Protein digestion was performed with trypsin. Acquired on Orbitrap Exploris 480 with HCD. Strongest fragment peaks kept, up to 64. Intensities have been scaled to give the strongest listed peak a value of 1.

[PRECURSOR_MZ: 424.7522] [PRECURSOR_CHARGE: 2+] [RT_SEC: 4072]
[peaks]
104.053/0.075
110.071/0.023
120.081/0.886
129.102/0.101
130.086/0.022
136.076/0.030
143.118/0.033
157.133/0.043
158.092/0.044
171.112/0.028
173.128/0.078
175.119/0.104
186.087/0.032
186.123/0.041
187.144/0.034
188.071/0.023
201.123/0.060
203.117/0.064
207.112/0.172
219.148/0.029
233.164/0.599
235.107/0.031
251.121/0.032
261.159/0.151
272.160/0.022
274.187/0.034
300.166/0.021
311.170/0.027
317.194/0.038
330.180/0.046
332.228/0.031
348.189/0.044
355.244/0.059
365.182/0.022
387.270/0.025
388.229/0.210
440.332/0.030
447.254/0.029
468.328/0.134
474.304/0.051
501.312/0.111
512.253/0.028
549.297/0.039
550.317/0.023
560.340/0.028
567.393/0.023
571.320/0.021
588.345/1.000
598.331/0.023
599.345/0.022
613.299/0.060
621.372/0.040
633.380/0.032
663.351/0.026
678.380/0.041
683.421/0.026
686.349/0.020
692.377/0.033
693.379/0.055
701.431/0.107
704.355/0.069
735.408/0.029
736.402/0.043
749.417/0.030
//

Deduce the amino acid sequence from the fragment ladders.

Charge 2+ and m/z 424.7522 put the neutral mass of the precursor at 847.490 Da.

The y-ion series, read from the C-terminus, with a start of 19.018 (water plus a proton):
y1 175.119: +156.101 = R
y3 317.194: +142.075 = a mass that would fit A + A
y4 388.229: +71.035 = A
y5 501.312: +113.083 = L/I
y6 588.345: +87.033 = S
y7 701.431: +113.086 = L/I
Gap between the last y ion and the whole peptide (MH+): 147.07 = F

We read the b series from the N-terminus, starting from a proton (1.007):
b2 261.159: +260.152 = a gap that could be F + L/I
b3 348.189: +87.030 = S

These steps get as far as FLSLA[142.075]R, leaving the gaps open. Read L as L or I.

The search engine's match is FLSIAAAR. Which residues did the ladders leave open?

AA accounts for the 142.075 gap (calc. 142.074).
The whole peptide comes to 847.492 Da, against 847.490 measured.

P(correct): 99%
Assignments: y6 = 588.35, F immonium = 120.08, a2 = 233.16, y4 = 388.23, b2 = 261.16, y5 = 501.31, y7 = 701.43, y1 = 175.12, int LS-CO = 173.13, int LS = 201.12, b3-H2O = 330.18, b3 = 348.19, y1-NH3 = 158.09, y3 = 317.19, y7-H2O = 683.42, int SIA = 272.16, y6-NH3 = 571.32, y3-NH3 = 300.17
Apparently also in the isolation window: RVVLVDDSIVR (3+, m/z 424.25): y2 = 274.19, b3 = 355.24, y3 = 387.27, b4 = 468.33, y4 = 474.30, b5 = 567.39, y6 = 704.36